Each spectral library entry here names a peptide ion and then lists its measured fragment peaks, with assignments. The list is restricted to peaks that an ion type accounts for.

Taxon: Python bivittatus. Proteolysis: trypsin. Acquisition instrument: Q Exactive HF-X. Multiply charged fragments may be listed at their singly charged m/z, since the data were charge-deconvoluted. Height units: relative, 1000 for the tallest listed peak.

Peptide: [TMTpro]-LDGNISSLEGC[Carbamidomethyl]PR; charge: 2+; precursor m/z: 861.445
(1721.8811 1000) "precursor"
(1189.5638 308) "y11"
(489.2241 130) "y4"
(533.3258 111) "b2"
(1304.5911 91) "y12"
(418.2988 83) "b1"
(255.1452 83) "y2-NH3"
(305.2144 77) "whole tag"
(817.4747 71) "b5"
(704.3903 52) "b4"
(905.4161 50) "y8"
(175.1190 50) "y1"
(390.3037 40) "a1"
(272.1718 37) "y2"
(1233.6647 33) "b9"
(505.3307 30) "a2"
(818.3825 26) "y7"
(1018.4986 23) "y9"
(973.5275 21) "b7-H2O"
(991.5383 18) "b7"
(904.4995 16) "b6"
(1450.7179 15) "b11"
(1132.5392 15) "y10"
(731.3493 14) "y6"
(1104.6245 14) "b8"
Probability: 0.99

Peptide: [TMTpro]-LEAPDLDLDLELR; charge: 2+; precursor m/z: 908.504
(305.2144 1000) "whole tag"
(175.1188 664) "y1"
(418.2991 568) "b1"
(530.3292 507) "y4"
(758.4404 488) "y6"
(288.2032 480) "y2"
(986.5498 377) "y8"
(618.3765 334) "b3"
(1269.6605 292) "y11"
(547.3409 281) "b2"
(1058.5629 265) "b7"
(542.2889 257) "y9-H2O(2+)"
(390.3026 256) "a1"
(830.4536 191) "b5"
(428.2347 157) "y7-H2O(2+)"
(1286.6760 130) "b9"
(158.0923 126) "y1-NH3"
(271.1765 121) "y2-NH3"
(1398.7161 119) "y12"
(298.1391 118) "EAP internal"
Probability: 0.99

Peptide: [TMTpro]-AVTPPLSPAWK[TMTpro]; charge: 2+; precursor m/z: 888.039
(576.3680 1000) "b3"
(805.4897 793) "y4"
(475.3203 636) "b2"
(376.2516 591) "b1"
(451.3203 545) "y1"
(1199.7103 299) "y8"
(637.4000 297) "y2"
(305.2146 267) "whole tag"
(1102.6583 207) "y7"
(348.2569 161) "a1"
(395.2291 120) "VTPP internal"
(447.3253 117) "a2"
(892.5218 113) "y5"
(558.3572 109) "b3-H2O"
(548.3735 98) "a3"
(971.5988 76) "b7 iso1"
(970.5934 66) "b7"
(563.3196 55) "PPLSPA internal"
(1005.6081 53) "y6"
(708.4362 49) "y3"
(1138.6796 49) "b9"
(308.1975 46) "PPL internal"
(883.5571 40) "b6"
(952.5811 31) "b7-H2O"
(159.0918 28) "immonium W"
(298.1767 27) "VTP internal"
Probability: 0.99

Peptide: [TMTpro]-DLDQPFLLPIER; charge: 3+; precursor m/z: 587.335
(776.4105 1000) "b4"
(514.2981 853) "y4"
(648.3519 850) "b3"
(740.4658 628) "y6"
(627.3821 471) "y5"
(533.3254 407) "b2"
(420.2412 405) "b1"
(217.1335 309) "PF-CO internal"
(175.1189 239) "y1"
(245.1283 200) "PF internal"
(984.5870 177) "y8"
(497.2715 159) "y4-NH3"
(358.2124 142) "PFL internal"
(887.5346 135) "y7"
(748.4152 130) "a4"
(183.1491 89) "LP-CO internal"
(759.3834 89) "b4-NH3"
(1020.5324 75) "b6"
(1003.5031 69) "b6-NH3"
(211.1440 68) "LP internal"
(120.0810 57) "immonium F"
(417.2454 51) "y3"
(340.1865 50) "PIE internal"
(304.1615 47) "y2"
(873.4623 46) "b5"
(287.1348 41) "y2-NH3"
(505.3307 36) "a2"
(244.0928 36) "DQ internal"
(758.3994 33) "b4-H2O"
(610.3542 32) "y5-NH3"
(158.0923 30) "y1-NH3"
(400.2185 23) "y3-NH3"
(305.2143 21) "whole tag"
(630.3411 21) "b3-H2O"
(471.2964 20) "PFLL internal"
(229.1176 16) "LD internal"
(324.2275 16) "LLP internal"
(226.1177 15) "QP internal"
(243.1331 14) "IE internal"
(496.2869 14) "y4-H2O"
Probability: 0.99